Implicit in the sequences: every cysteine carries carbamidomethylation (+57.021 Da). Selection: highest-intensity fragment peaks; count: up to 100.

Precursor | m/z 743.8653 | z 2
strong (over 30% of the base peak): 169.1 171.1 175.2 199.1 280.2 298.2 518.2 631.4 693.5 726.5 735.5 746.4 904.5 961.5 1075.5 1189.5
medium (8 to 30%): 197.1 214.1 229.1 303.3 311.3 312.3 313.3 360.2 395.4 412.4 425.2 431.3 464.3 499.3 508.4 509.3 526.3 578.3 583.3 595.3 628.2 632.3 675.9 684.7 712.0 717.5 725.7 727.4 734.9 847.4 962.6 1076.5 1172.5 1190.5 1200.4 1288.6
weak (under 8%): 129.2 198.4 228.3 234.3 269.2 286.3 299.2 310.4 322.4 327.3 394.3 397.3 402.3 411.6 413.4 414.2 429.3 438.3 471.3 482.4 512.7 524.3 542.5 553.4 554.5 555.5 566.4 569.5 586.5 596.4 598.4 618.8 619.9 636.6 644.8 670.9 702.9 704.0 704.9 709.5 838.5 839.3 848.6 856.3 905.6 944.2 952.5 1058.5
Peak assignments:
y10	961.5
y12	1189.5
y6	631.4
b2	199.1
y14++	693.5
y11	1075.5
b3	298.2
y5	518.2
a2	171.1
y9	904.5
y7	746.4
y1	175.2
b3-H2O	280.2
y4	431.3
precursor-H2O++	734.9
b4	412.4
y3	360.2
y8	847.4
y13	1288.6
y10 iso1	962.6
y12-NH3	1172.5
y12 iso1	1190.5
b5	526.3
y11 iso1	1076.5
b5-NH3	509.3
y12++	595.3
b6	583.3
b5-H2O	508.4
b4-NH3	395.4
y2	303.3
y6 iso1	632.3
b10-NH3	952.5
b9-NH3	839.3
b9	856.3
y9 iso1	905.6
b4-H2O	394.3
y13++	644.8
y8 iso1	848.6
b4 iso1	413.4
y11-NH3	1058.5
b6-NH3	566.4
b9-H2O	838.5
Possible peptides:
  TPVNNGGTDLSAGQR (99%)
Modifications: none
Calculated mass: 1485.7172 Da
Error: -0.8 ppm
Matched intensity: 65%
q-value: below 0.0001
Precursor neutral mass: 1485.716 Da

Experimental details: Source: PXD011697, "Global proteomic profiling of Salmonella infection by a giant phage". Recorded for this sample: organism: Salmonella enterica serovar Typhimurium; material: cells; medium: M9CA medium with glucose. The digesting enzyme was trypsin. Data were collected on Orbitrap Fusion Lumos. Fragments were measured at unit resolution, so match them within 0.5 m/z.